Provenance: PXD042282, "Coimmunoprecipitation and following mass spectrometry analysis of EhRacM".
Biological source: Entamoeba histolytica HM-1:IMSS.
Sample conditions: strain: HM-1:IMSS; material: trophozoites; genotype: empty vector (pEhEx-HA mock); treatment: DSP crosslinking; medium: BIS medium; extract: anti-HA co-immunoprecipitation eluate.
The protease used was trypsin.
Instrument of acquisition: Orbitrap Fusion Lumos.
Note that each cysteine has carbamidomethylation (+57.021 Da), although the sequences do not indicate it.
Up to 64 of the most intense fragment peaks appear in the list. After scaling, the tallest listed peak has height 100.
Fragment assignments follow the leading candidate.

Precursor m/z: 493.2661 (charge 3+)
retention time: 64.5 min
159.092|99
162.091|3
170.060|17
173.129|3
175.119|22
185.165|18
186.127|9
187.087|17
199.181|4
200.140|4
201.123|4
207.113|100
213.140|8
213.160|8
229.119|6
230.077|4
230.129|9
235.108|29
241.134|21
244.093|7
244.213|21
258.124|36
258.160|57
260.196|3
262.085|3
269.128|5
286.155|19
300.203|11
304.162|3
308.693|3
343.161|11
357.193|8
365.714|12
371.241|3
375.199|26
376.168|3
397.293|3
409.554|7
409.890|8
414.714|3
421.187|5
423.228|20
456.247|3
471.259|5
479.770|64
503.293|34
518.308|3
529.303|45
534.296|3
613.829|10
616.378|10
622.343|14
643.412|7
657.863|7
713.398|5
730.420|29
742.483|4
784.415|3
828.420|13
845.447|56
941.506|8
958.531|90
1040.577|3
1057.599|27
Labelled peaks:
y1 175.119
y2 304.162
y3 375.199
y4 503.293
y5 616.378
y5²⁺ 308.693
y6 730.420
y6²⁺ 365.714
y7 845.447
y7²⁺ 423.228
y8 958.531
y8²⁺ 479.770
y9 1057.599
y9²⁺ 529.303
y10²⁺ 622.343
y11²⁺ 657.863
b2 235.108
b3 421.187
y6-NH3 713.398
y7-NH3 828.420
y7-NH3²⁺ 414.714
y8-NH3 941.506
y8-NH3²⁺ 471.259
y9-NH3 1040.577
y10-NH3²⁺ 613.829
a2 207.113
internal VL-CO 185.165
internal KA 200.140
internal LD-CO 201.123
internal VL 213.160
internal LD 229.119
internal DN 230.077
internal AW-CO 230.129
internal AW 258.124
internal WV-CO 258.160
internal WV 286.155
internal AWV 357.193
immonium W 159.092
Candidate: YAWVLDNLKAER
Certainty: 0.99
Modifications: none | Precursor mass error: +2.7 ppm | Bond coverage: 11 of 11 | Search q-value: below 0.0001 | Measured neutral mass: 1476.776 Da
Likely also present: DQVIELLR/2 at m/z 493.29, with b2 244.093, b3 343.161, b4 456.247, y5 643.412, y6 742.483